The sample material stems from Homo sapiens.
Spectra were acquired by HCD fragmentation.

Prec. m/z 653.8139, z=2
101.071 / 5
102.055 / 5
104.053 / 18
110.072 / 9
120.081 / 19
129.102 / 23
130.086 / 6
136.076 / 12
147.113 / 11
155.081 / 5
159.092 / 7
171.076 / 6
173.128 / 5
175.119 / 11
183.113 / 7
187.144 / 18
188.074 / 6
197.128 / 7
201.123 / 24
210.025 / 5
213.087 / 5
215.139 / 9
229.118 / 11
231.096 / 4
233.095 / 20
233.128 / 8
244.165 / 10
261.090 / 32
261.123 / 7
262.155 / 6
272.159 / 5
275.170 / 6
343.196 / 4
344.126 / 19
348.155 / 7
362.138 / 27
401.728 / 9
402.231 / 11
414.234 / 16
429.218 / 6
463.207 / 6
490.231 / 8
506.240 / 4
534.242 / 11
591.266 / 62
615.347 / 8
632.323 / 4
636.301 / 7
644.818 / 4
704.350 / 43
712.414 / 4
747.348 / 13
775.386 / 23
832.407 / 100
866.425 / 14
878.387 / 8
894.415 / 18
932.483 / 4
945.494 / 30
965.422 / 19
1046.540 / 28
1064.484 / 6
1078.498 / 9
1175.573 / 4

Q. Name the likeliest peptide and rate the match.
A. METLGALGAQC[Carbamidomethyl]R (confidence 99%)

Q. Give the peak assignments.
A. 832.407 = y8 | 591.266 = y5 | 704.350 = y6 | 261.090 = b2 | 945.494 = y9 | 1046.540 = y10 | 362.138 = b3 | 775.386 = y7 | 233.095 = a2 | 344.126 = b3-H2O | 187.144 = int TL-CO | 104.053 = imm M | 534.242 = y4 | 175.119 = y1 | 215.139 = int TL | 197.128 = int TL-H2O | 463.207 = y3 | 102.055 = imm E | 101.071 = imm Q | 272.159 = int TLG | 213.087 = int ET-H2O | 1175.573 = y11 | 343.196 = int TLGA | 231.096 = int ET

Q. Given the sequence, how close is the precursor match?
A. Calculated m/z: 653.8157; error: -2.8 ppm.

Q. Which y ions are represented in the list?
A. y1, y3, y4, y5, y6, y7, y8, y9, y10 and y11.